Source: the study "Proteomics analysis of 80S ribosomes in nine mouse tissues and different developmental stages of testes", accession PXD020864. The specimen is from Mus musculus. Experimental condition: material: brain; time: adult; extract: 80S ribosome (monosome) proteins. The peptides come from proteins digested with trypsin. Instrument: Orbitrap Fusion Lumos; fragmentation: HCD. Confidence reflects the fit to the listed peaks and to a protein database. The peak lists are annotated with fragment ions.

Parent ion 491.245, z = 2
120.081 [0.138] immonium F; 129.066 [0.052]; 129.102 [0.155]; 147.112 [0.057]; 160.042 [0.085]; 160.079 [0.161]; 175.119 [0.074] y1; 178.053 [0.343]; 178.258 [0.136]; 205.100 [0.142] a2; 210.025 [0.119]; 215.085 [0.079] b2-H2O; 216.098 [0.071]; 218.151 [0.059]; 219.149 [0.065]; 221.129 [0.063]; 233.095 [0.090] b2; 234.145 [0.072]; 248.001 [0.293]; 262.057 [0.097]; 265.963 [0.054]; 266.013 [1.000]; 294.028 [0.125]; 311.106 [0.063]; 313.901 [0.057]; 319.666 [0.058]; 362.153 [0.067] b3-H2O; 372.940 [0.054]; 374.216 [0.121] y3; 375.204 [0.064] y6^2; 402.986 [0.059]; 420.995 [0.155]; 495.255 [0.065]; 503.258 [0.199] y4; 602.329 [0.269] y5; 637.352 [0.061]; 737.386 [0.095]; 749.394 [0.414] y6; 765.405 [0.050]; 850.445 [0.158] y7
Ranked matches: {"MTFVEAQR": "confident"}
PTMs: none
Molecular formula: C42H68N12O13S
Calculated monoisotopic mass: 980.4750 Da
Share of listed intensity explained: 33%
Bonds covered: 6 of 7
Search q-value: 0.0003
Species: Mus musculus
Order taken from the database: A6-Q7